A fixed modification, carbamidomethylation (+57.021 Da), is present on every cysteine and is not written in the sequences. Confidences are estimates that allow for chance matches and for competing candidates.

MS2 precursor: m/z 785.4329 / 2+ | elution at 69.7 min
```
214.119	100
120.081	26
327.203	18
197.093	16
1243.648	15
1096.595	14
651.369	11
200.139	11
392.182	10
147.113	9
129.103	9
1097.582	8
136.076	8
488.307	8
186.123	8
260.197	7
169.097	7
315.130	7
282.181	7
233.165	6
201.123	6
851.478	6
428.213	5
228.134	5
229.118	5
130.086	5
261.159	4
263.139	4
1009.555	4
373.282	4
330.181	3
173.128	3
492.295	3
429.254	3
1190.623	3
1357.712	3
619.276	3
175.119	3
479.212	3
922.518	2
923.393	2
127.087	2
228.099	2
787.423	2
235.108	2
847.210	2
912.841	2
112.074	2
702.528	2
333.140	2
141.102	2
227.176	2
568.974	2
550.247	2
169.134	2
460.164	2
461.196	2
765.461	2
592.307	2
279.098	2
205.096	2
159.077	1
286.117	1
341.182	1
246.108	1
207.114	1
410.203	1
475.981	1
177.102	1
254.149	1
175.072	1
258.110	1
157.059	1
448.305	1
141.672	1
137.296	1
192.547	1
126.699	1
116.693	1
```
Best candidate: VNLFSSASIYDILK (confidence 99%)
Intensity explained: 77%
Backbone bonds with an ion: 11 of 13
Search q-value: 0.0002
From protein: DUF4139 domain-containing protein (TPE_0016, S6A7Q9)
Residues whose order the peaks leave open: V1-N2, S8-I9
Annotation:
  120.081 imm. F
  129.103 y1-H2O
  130.086 y1-NH3
  136.076 imm. Y
  147.113 y1
  157.059 internal SS-H2O
  159.077 internal SA
  173.128 internal SI-CO
  175.072 internal SS
  186.123 a2
  197.093 b2-NH3
  200.139 internal NL-CO
  201.123 internal SI
  207.114 internal FS-CO
  214.119 b2
  227.176 internal IL
  228.099 internal SSA-H2O
  228.134 internal NL
  229.118 internal DI
  233.165 internal LF-CO
  235.108 internal FS
  246.108 internal SSA
  260.197 y2
  261.159 internal LF
  279.098 internal YD
  327.203 b3
  333.140 internal SSAS
  373.282 y3
  392.182 internal IYD
  479.212 internal SIYD
  488.307 y4
  651.369 y5
  851.478 y7
  922.518 y8
  1009.555 y9
  1096.595 y10
  1243.648 y11

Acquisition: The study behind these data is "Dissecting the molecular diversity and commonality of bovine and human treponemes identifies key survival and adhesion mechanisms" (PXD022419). Comparative genomics of bovine digital dermatitis treponemes, human treponemes and a bovine gastrointestinal treponeme, supported by shotgun proteomics of the sequenced strains grown in routine culture. Proteomes were used to confirm expression of genes unique to bovine strains, such as the phosphate utilisation cluster and the mannuronic acid sugar pathway. Recorded for this sample: organism: Treponema pedis; material: cell pellet. The enzyme used for digestion was trypsin. Instrument of acquisition: Q Exactive.